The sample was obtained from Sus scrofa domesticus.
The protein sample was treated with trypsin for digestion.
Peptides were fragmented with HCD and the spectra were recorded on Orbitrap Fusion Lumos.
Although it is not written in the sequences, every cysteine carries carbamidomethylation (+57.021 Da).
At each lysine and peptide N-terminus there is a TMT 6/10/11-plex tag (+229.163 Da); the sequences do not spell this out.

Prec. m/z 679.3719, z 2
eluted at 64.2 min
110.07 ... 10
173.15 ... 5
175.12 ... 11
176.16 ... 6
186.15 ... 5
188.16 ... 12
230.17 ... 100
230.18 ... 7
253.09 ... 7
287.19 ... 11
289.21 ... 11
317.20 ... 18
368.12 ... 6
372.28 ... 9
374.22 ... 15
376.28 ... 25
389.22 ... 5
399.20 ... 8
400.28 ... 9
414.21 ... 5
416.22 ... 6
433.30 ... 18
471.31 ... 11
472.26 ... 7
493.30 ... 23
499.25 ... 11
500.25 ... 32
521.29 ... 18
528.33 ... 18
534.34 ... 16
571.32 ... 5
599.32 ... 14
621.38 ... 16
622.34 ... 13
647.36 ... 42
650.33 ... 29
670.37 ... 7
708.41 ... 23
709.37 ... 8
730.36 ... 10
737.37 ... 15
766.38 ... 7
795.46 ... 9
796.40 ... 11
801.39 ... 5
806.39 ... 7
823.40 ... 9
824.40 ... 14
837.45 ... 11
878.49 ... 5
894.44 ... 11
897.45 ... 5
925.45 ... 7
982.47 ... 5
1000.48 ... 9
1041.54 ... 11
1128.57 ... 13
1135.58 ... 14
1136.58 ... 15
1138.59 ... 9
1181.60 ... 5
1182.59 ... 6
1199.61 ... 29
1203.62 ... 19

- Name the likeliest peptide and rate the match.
  SGFESSTGK
P(correct): 0.99
Not ruled out: n/a

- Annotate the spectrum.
  intact tag (230.17), b(4) (650.33), y(1) (376.28), y(5) (708.41), a(3) (493.30), b(1) (317.20), y(2) (433.30), b(3) (521.29), y(3) (534.34), y(4) (621.38), b(5) (737.37), b(2) (374.22), b(6) (824.40), a(4) (622.34), a(1) (289.21), y(6) (837.45), y(8) (1041.54), a(6) (796.40), a(5) (709.37), b(7) (925.45), b(6)-H2O (806.39), precursor-H2O^2 (670.37), b(8) (982.47), a(7) (897.45)

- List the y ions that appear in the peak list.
  y1, y2, y3, y4, y5, y6 and y8.